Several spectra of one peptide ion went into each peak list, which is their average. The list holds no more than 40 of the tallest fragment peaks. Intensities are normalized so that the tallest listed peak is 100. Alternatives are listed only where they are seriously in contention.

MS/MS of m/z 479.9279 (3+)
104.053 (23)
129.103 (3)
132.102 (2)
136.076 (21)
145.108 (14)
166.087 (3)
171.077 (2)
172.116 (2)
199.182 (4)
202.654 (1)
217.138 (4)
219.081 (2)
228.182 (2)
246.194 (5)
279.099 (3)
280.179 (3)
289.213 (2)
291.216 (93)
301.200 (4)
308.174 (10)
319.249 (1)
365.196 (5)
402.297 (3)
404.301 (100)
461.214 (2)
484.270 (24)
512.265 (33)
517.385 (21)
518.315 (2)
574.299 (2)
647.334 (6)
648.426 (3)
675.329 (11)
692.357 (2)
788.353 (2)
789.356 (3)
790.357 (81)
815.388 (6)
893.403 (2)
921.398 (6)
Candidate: [iTRAQ4plex]-YGFYDMLLK[iTRAQ4plex]
ID confidence: firm
PTMs: an iTRAQ 4-plex tag on the N-terminus and an iTRAQ 4-plex tag on K9
Calculated monoisotopic mass: 1436.7617 Da
Matched intensity: 89%
Order taken from the database: none
What each peak is: 104.05 -> imm. M | 136.08 -> imm. Y | 145.11 -> whole tag | 202.65 -> y2++ | 279.10 -> internal YD | 280.18 -> a1+ | 291.22 -> y1+ | 308.17 -> b1+ | 365.20 -> b2+ | 404.30 -> y2+ | 484.27 -> a3+ | 512.27 -> b3+ | 517.39 -> y3+ | 647.33 -> a4+ | 648.43 -> y4+ | 675.33 -> b4+ | 790.36 -> b5+ | 893.40 -> a6+ | 921.40 -> b6+

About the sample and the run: The sample was sourced from Plasmodium falciparum. Fragmentation method: HCD.